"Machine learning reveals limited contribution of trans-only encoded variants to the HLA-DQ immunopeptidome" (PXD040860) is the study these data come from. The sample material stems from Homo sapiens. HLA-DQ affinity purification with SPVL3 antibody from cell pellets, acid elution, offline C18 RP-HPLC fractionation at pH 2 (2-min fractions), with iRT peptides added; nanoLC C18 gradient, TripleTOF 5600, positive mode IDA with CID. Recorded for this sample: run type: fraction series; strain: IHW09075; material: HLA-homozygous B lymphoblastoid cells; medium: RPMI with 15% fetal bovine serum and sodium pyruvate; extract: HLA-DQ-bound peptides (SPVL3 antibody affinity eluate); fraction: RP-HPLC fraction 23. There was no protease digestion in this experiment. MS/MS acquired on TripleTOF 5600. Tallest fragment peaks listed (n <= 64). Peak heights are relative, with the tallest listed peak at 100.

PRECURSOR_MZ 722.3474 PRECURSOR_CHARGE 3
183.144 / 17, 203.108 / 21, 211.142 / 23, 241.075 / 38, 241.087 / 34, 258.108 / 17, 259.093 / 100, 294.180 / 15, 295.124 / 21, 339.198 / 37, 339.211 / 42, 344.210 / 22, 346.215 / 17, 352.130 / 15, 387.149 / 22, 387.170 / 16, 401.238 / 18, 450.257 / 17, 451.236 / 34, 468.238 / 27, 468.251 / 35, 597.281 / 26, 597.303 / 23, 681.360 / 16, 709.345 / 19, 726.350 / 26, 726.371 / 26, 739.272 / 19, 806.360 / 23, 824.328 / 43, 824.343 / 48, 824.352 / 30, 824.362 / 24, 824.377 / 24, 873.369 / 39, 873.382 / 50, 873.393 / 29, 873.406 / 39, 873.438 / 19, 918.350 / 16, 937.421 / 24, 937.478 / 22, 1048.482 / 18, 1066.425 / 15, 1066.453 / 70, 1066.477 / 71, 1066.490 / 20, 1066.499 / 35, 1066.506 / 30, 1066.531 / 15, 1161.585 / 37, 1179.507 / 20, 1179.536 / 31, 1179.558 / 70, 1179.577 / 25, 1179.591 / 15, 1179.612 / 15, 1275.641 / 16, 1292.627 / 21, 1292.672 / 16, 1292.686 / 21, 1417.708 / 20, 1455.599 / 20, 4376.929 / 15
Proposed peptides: {"(pyro)-QPKNEEDIEIIPIQEEEE": "90%"}
Theoretical neutral mass: 2164.0059 Da
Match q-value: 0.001
Species: Homo sapiens
Order not fixed by the main ion series: Q1-N4, E5-D7, P12-E18
Assigned peaks:
- 873.382: y7
- 451.236: b4
- 824.343: b7
- 937.421: b8
- 1066.477: b9
- 1179.558: b10
- 1292.627: b11
- 259.093: y2-H2O
- 806.360: b7-H2O
- 1048.482: b9-H2O
- 1161.585: b10-H2O
- 1275.641: b11-NH3
- 339.198: int(PIQ)
- 387.149: int(QEE)
- 468.251: int(PIQE)
- 597.281: int(PIQEE)